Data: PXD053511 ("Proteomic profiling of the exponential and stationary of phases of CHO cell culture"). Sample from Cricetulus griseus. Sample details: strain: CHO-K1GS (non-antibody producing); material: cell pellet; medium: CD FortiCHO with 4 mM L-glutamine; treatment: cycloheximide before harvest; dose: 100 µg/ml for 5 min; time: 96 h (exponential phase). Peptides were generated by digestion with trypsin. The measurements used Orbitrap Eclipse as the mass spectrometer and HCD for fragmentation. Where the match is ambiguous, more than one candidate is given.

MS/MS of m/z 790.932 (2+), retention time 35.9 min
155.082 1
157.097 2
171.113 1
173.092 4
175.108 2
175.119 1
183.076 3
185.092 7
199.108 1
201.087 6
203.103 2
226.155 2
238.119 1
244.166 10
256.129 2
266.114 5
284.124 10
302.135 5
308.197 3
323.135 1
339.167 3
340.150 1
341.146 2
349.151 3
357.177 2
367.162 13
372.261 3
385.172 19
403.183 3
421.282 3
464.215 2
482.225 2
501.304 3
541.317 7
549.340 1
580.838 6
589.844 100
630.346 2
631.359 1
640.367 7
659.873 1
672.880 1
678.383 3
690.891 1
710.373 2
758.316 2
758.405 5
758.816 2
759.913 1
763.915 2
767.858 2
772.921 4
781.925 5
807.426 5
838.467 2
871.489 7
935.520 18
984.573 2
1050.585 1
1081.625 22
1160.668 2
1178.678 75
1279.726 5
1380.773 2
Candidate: EATTPPIIQEEKPK
Confidence: almost certain, 99%
PTMs: none | Chemical formula: C70H117N17O24 | Cleavages seen: 11 of 13 | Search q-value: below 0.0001 | Order not shown by the fragments: E1-A2, P13-K14
Fragment annotation: [(171.113, "TP-CO internal"), (173.092, "a2"), (175.108, "TT-CO internal"), (183.076, "b2-H2O"), (185.092, "TT-H2O internal"), (199.108, "TP internal"), (201.087, "b2"), (203.103, "TT internal"), (226.155, "y2-H2O"), (244.166, "y2"), (284.124, "b3-H2O"), (302.135, "b3"), (308.197, "PPI internal"), (372.261, "y3"), (385.172, "b4-H2O"), (403.183, "b4"), (421.282, "PPII internal"), (482.225, "b5-H2O"), (501.304, "y4"), (541.317, "y9++"), (549.340, "PPIIQ internal"), (580.838, "y10-H2O++"), (589.844, "y10++"), (630.346, "y5"), (631.359, "y11-H2O++"), (640.367, "y11++"), (678.383, "PPIIQE internal"), (690.891, "y12++"), (710.373, "b7"), (758.405, "y6"), (781.925, "prec-H2O++"), (871.489, "y7"), (984.573, "y8"), (1081.625, "y9"), (1160.668, "y10-H2O"), (1178.678, "y10"), (1279.726, "y11"), (1380.773, "y12")]